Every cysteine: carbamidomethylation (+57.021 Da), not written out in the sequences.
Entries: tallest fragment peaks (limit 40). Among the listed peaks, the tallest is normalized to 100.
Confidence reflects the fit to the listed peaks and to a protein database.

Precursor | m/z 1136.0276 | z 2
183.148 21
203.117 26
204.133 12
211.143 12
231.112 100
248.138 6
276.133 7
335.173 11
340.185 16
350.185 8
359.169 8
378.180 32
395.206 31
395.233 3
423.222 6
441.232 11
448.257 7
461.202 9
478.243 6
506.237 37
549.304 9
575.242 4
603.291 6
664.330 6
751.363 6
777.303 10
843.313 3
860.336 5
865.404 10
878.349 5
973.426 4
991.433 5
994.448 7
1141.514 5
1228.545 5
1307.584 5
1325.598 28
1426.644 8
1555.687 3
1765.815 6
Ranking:
#1 (+26)-FGFQPIETPSFENSDTLMGK - highly likely, 90%
PTMs: an acetaldehyde adduct on the N-terminus
Precursor mass error: -7.0 ppm
Cleavages seen: 17 of 19
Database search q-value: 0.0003
Stretches of unproven order: F1-G2, G19-K20
What each peak is: [(183.148, "internal PI-CO"), (203.117, "a2"), (204.133, "y2"), (211.143, "internal PI"), (231.112, "b2"), (248.138, "internal FQ-CO"), (276.133, "internal FQ"), (335.173, "y3"), (340.185, "internal PIE"), (350.185, "a3"), (378.180, "b3"), (441.232, "internal PIET"), (448.257, "y4"), (461.202, "internal PSFE"), (478.243, "a4"), (506.237, "b4"), (549.304, "y5"), (575.242, "internal PSFEN"), (603.291, "b5"), (664.330, "y6"), (751.363, "y7"), (865.404, "y8"), (994.448, "y9"), (1141.514, "y10"), (1228.545, "y11"), (1307.584, "y12-H2O"), (1325.598, "y12"), (1426.644, "y13"), (1555.687, "y14"), (1765.815, "y16")]

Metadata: The sample material stems from Flavobacterium johnsoniae UW101. Experimental condition: strain: UW101; material: soluble fraction; extract: SDS-PAGE gel bands, trypsin digest. Cleavage enzyme: trypsin. Acquisition was done on Orbitrap Fusion Lumos.